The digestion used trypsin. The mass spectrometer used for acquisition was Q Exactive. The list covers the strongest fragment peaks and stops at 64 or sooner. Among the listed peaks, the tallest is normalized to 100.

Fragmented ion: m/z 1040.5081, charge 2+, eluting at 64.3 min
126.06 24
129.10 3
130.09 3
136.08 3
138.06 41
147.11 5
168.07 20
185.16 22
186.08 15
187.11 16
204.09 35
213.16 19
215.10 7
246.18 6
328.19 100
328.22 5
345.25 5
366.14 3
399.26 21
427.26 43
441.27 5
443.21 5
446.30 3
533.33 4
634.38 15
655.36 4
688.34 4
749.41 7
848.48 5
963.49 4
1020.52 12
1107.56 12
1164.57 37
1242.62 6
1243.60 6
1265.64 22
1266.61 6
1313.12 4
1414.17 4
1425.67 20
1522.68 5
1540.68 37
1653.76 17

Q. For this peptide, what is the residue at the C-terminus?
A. Lysine, i.e. K.

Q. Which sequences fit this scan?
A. VIDVIDC[Carbamidomethyl]TGSGDVDTSTVVK 99%

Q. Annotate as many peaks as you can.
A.
- y1 +K, 147.11
- y2 +V, 246.18
- y3 +V, 345.25
- y4 +T, 446.30
- y5 +S, 533.33
- y6 +T, 634.38
- y7 +D, 749.41
- y8 +V, 848.48
- y10 +GD, 1020.52
- y11 +S, 1107.56
- y12 +G, 1164.57
- y13 +T, 1265.64
- y14 +C[Carbamidomethyl], 1425.67
- y15 +D, 1540.68
- y16 +I, 1653.76
- b2 +VI, 213.16
- b3 +D, 328.19
- b4 +V, 427.26
- b6 +ID, 655.36
- y1-H2O, 129.10
- y1-NH3, 130.09
- y3-NH3, 328.22
- y15-H2O, 1522.68
- a2, 185.16
- a4, 399.26
- int DV-CO, 187.11
- int DV, 215.10
- int IDVI, 441.27
- int DVID, 443.21

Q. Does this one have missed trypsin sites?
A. It has none.

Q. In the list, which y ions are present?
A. y1, y2, y3, y4, y5, y6, y7, y8, y10, y11, y12, y13, y14, y15 and y16.

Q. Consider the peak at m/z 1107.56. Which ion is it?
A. The peak at m/z 1107.56 is the ion y11, which here means the last 11 residues (SGDVDTSTVVK), charge 1+.